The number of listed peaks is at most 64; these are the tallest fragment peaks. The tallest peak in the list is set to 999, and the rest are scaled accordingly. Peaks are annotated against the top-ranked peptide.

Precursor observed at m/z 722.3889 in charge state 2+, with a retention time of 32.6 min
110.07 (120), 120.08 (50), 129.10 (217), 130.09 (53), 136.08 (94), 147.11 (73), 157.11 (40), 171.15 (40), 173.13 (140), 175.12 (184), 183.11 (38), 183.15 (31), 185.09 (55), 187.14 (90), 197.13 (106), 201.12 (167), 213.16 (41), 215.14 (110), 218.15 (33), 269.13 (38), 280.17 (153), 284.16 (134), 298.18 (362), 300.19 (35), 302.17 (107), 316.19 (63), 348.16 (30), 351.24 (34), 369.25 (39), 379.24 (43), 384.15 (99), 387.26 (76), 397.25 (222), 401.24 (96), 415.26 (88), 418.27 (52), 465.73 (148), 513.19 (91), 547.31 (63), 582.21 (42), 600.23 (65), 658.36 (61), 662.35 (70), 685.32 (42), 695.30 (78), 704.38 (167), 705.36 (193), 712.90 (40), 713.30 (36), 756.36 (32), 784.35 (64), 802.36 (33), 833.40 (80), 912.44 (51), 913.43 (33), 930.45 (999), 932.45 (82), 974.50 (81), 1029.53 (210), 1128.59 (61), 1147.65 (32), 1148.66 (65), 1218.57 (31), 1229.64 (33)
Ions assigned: 129.10 (y1-H2O+), 130.09 (y1-NH3+), 147.11 (y1+), 187.14 (a2+), 197.13 (b2-H2O+), 201.12 (y2-NH3+), 215.14 (b2+), 218.15 (y2+), 269.13 (int PGN), 284.16 (int TTV-H2O), 298.18 (b3-H2O+), 300.19 (int TVV), 302.17 (int TTV), 316.19 (b3+), 384.15 (int PGND), 387.26 (a4+), 397.25 (b4-H2O+), 401.24 (y4-NH3+), 415.26 (b4+), 418.27 (y4+), 465.73 (y9++), 513.19 (int PGNDE), 547.31 (y5+), 600.23 (int PGNDES), 833.40 (y8+), 912.44 (y9-H2O+), 913.43 (y9-NH3+), 930.45 (y9+), 1029.53 (y10+), 1128.59 (y11+), 1229.64 (y12+)
Proposed sequence: ITTVVPGNDESIAK
How sure: 0.99
Calculated mass: 1442.7617 Da | Precursor mass error: +1.1 ppm | Bond coverage: 9 of 13 | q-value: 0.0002

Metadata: The specimen is from Triticum aestivum. Experimental condition: material: protoplasts; genotype: transient expression of TaSGT1-GFP; treatment: bait TaSGT1-GFP; time: 16 h after transfection; extract: immunoprecipitation eluate. Proteolysis was carried out with trypsin. The fragmentation method was HCD.